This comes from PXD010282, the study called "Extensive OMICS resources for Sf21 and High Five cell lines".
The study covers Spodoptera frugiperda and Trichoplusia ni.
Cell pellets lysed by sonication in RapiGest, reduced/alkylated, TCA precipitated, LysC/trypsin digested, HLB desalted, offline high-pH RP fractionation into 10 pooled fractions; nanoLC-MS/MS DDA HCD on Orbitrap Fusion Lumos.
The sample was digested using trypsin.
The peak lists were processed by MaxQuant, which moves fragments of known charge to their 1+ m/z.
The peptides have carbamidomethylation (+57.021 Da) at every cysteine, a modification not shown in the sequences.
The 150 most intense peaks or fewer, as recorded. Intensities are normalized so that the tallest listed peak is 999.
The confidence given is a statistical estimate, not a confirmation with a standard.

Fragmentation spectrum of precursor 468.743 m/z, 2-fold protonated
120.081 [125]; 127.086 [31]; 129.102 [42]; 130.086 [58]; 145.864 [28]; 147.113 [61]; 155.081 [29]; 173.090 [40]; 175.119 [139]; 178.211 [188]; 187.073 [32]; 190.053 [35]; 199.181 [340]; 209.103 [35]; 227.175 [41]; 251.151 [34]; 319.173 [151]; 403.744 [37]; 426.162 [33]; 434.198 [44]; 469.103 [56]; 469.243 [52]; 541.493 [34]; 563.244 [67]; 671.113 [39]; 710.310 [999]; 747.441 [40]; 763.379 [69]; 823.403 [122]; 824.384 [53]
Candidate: IIFEDGSR
Reliability: 99%
PTMs: none; Elemental formula: C41H65N11O14; Theoretical neutral mass: 935.4712 Da; Intensity explained: 66%; Cleavages seen: 6 of 7; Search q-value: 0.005
Fragment annotation: 120.08 immonium F | 175.12 y1 | 199.18 a2 | 227.18 b2 | 319.17 y3 | 434.20 y4 | 563.24 y5 | 710.31 y6 | 823.40 y7